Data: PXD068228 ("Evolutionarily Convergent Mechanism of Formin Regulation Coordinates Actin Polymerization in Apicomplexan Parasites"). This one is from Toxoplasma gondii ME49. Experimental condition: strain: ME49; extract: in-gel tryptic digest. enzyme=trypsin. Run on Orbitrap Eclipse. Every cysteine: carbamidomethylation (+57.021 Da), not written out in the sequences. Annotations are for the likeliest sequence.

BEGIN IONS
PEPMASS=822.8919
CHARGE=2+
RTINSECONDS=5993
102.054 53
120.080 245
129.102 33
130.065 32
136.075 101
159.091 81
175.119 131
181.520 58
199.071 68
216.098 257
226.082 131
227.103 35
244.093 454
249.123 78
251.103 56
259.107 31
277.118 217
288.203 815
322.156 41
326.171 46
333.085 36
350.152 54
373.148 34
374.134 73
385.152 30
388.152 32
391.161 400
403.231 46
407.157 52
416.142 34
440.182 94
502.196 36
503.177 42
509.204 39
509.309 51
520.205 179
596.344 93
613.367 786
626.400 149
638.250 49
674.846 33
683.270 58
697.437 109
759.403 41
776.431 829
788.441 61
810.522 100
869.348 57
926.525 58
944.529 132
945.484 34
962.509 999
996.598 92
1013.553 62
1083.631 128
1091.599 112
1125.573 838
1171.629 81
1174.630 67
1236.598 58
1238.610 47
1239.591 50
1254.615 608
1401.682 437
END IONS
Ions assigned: 175.12 [y1]; 288.20 [y2]; 403.23 [y3]; 613.37 [y5]; 776.43 [y6]; 962.51 [y7]; 1125.57 [y8]; 1254.62 [y9]; 1401.68 [y10]; 244.09 [b2]; 391.16 [b3]; 520.21 [b4]; 683.27 [b5]; 869.35 [b6]; 596.34 [y5-NH3]; 759.40 [y6-NH3]; 945.48 [y7-NH3]; 1236.60 [y9-H2O]; 226.08 [b2-H2O]; 373.15 [b3-H2O]; 374.13 [b3-NH3]; 502.20 [b4-H2O]; 503.18 [b4-NH3]; 216.10 [a2]; 249.12 [int(EF-CO)]; 259.11 [int(EF-H2O)]; 277.12 [int(EF)]; 322.16 [int(YW-CO)]; 326.17 [int(PLD)]; 350.15 [int(YW)]; 440.18 [int(FEY)]; 102.05 [imm. E]; 120.08 [imm. F]; 136.08 [imm. Y]; 159.09 [imm. W]
Rank 1: NEFEYWYPLDLR [almost certain]
Mods: none; Calculated monoisotopic mass: 1643.7620 Da; Error: +4.4 ppm; Bond coverage: 9 of 11; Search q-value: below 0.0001; Neutral mass: 1643.769 Da; Order not shown by the fragments: N1-E2, P8-L9